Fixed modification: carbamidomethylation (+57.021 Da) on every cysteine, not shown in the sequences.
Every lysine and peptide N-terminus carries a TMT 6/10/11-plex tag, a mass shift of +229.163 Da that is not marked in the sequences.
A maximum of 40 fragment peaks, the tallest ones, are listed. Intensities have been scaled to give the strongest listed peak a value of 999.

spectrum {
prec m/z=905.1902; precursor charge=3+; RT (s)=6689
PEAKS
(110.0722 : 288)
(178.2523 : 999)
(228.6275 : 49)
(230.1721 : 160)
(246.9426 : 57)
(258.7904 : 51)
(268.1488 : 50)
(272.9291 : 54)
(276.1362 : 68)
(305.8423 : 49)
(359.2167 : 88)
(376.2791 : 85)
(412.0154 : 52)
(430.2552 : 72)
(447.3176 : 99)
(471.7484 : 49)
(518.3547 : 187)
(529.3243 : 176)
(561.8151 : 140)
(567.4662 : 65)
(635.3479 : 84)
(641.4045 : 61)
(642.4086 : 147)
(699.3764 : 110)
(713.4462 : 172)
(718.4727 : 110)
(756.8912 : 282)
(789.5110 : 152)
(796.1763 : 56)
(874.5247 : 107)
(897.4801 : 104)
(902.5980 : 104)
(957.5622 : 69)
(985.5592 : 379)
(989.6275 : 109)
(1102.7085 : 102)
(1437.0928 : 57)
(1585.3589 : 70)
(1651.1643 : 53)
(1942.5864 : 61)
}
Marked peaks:
110.0722	imm. H
230.1721	tag ion
276.1362	int. FQ
359.2167	b1
376.2791	y1
430.2552	b2
447.3176	y2
518.3547	y3
529.3243	b3
561.8151	b9 2+
635.3479	b10 2+
642.4086	b4
699.3764	b11 2+
713.4462	b5
718.4727	y5
756.8912	b12 2+
789.5110	y6
897.4801	b15-H2O 2+
902.5980	y7
957.5622	a8
985.5592	b8
989.6275	y8
1102.7085	y9
Peptide: EAVIASGQHFQDVLSIASIAAK
ID confidence: 99%
Molecular formula: C116[13C]8H203N29[15N]2O36 | Calculated mass: 2712.5216 Da | Error: +10.0 ppm | Matched intensity: 63% | Bond coverage: 18 of 21

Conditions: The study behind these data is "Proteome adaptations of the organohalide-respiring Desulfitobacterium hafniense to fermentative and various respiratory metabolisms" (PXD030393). Source species: Desulfitobacterium hafniense DCB-2. Sample details: strain: DCB-2; material: cells; extract: OFF-Gel peptide fraction; fraction: 05. Protease used: trypsin. Precursors were fragmented using HCD; instrument: Orbitrap Fusion Lumos.